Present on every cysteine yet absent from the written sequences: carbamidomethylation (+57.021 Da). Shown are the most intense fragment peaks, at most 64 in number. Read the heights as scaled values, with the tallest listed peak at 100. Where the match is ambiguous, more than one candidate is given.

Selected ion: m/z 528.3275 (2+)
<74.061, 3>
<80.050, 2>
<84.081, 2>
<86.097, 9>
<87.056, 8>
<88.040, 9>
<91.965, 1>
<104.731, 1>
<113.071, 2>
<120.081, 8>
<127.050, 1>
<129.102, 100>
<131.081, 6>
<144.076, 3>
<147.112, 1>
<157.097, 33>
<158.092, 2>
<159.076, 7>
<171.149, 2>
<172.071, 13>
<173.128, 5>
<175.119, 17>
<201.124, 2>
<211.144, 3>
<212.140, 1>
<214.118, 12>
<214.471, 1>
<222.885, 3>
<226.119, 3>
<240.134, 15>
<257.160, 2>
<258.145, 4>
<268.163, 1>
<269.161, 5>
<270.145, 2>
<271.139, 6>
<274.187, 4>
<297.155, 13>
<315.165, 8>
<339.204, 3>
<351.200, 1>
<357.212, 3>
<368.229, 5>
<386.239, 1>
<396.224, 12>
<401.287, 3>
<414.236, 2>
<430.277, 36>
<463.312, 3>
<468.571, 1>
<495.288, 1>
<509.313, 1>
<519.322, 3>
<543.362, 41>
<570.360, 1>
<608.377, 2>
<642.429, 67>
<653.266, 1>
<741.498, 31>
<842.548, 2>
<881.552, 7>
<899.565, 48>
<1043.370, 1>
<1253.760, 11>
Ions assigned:
- 175.119: y1
- 274.187: y2
- 430.277: y4
- 543.362: y5
- 642.429: y6
- 741.498: y7
- 842.548: y8
- 899.565: y9
- 157.097: b2
- 214.118: b3
- 315.165: b4
- 414.236: b5
- 881.552: b10
- 158.092: y1-NH3
- 257.160: y2-NH3
- 297.155: b4-H2O
- 396.224: b5-H2O
- 495.288: b6-H2O
- 608.377: b7-H2O
- 129.102: a2
- 386.239: a5
- 519.322: precursor-H2O^2+
- 131.081: internal GT-CO
- 159.076: internal GT
- 173.128: internal TV-CO
- 201.124: internal TV
- 240.134: internal VGT-H2O
- 258.145: internal VGT
- 357.212: internal VGTV
- 74.061: immonium T
- 86.097: immonium L/I
Peptide: GVGTVVLGVVR
Estimated confidence: probable, 90%
Not ruled out: none
PTMs: none | Elemental formula: C47H86N14O13 | Monoisotopic mass: 1054.6499 Da | Mass error: -8.9 ppm | Protein match: Putative translation elongation factor EF Tu-like protein (NVIE_000500, A0A060HF29) | Location: 152-162 | Species: Nitrososphaera viennensis

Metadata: The sample was obtained from Nitrososphaera viennensis EN76. Sample details: strain: EN76; material: cells; treatment: copper limitation (TETA chelator); time: 13 days; extract: TRIzol protein extract. Proteins were subjected to digestion with trypsin. These spectra were measured on Q Exactive Plus. Fragments with a clear isotope pattern were recalculated as singly charged ions.